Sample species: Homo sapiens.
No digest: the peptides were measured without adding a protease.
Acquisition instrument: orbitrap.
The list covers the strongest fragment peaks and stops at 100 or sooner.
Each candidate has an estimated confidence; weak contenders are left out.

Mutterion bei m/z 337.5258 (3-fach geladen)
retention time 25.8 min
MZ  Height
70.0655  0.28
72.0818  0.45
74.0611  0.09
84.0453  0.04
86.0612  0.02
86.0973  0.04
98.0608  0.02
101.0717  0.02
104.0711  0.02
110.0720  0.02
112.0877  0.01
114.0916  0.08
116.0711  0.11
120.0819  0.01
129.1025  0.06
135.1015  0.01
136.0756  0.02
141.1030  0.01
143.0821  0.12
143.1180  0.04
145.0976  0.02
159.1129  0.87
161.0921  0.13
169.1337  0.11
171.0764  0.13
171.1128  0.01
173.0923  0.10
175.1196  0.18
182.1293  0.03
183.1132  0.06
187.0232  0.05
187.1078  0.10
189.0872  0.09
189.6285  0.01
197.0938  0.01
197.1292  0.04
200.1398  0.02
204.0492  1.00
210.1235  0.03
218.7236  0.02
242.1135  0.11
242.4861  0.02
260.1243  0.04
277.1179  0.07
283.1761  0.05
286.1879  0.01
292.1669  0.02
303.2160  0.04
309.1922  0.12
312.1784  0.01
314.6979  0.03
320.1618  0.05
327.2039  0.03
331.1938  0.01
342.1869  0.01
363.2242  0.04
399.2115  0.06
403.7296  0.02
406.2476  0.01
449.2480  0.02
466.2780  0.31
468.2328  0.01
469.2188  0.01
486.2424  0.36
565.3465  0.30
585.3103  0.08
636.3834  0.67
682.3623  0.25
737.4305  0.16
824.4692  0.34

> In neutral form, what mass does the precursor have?
By the relation M = (m/z − 1.00728) × 3, M is 1009.556 Da.

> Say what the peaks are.
175.1196 y1 +R
303.2160 y2 +K
466.2780 y3 +Y
565.3465 y4 +V
283.1761 y4(2+)
636.3834 y5 +A
737.4305 y6 +T
824.4692 y7 +S
187.1078 b2 +SV
286.1879 y2-NH3
449.2480 y3-NH3
403.7296 y7-H2O(2+)
159.1129 a2
143.1180 internal-AV-CO
145.0976 internal-TA-CO
161.0921 internal-ST-CO
171.0764 internal-ST-H2O
171.1128 internal-AV
173.0923 internal-TA
189.0872 internal-ST
242.1135 internal-STA-H2O
260.1243 internal-STA
292.1669 internal-YK
72.0818 immonium V
74.0611 immonium T
112.0877 immonium R-NH3
136.0756 immonium Y

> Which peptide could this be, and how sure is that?
1. SVSTAVYKR | 99%

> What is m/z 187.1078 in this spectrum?
m/z 187.1078 represents b2, namely the first 2 residues (SV), charge 1+.

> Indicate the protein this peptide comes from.
Bestrophin-3 (BEST3, Q8N1M1), residues 142 to 150; it is shared, with other genes numbering 1.

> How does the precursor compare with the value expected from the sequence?
Calculated m/z: 337.5258; error: -0.1 ppm.

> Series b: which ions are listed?
b2.